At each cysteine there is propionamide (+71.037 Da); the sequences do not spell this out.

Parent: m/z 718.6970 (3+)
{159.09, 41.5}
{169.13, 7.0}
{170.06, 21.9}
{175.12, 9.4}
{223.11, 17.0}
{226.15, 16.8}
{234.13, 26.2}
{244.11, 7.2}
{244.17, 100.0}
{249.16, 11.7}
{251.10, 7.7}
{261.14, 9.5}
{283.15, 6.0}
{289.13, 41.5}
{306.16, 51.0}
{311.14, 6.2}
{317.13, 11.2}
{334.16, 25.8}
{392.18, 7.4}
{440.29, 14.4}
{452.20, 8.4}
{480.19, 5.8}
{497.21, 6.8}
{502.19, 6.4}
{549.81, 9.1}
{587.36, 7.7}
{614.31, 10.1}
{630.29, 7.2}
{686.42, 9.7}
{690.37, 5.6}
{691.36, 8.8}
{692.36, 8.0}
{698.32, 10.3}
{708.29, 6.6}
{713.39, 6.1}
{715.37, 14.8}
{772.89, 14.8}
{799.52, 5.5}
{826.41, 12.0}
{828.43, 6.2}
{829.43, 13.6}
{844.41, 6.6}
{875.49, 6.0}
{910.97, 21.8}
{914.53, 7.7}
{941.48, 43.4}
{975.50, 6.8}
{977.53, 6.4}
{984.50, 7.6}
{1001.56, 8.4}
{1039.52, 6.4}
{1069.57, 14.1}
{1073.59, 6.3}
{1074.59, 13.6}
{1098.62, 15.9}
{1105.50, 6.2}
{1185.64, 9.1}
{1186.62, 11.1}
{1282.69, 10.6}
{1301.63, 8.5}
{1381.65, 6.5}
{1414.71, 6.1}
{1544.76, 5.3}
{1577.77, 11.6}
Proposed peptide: WFYIDFGGVKPMGSEPVPK - secure, 99%
Precursor error: +1.7 ppm
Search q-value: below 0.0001
Species: Homo sapiens
Observed mass: 2153.069 Da
Fragment annotation: 159.09 = Imm-W, 226.15 = y2-H2O, 244.17 = y2, 283.15 = FY-CO internal, 306.16 = a2, 311.14 = FY internal, 334.16 = b2, 392.18 = YID internal, 440.29 = y4, 497.21 = b3, 713.39 = y7, 715.37 = y14 2+, 772.89 = y15 2+, 826.41 = y8-H2O, 829.43 = y16 2+, 844.41 = y8, 910.97 = y17 2+, 941.48 = y9, 975.50 = y18-H2O 2+, 984.50 = y18 2+, 1069.57 = y10, 1282.69 = y13, 1544.76 = y15

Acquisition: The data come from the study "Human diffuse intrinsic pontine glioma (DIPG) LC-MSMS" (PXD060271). Organism: Homo sapiens. The proteins were cleaved with trypsin. The measurements used Q Exactive HF as the mass spectrometer and HCD for fragmentation.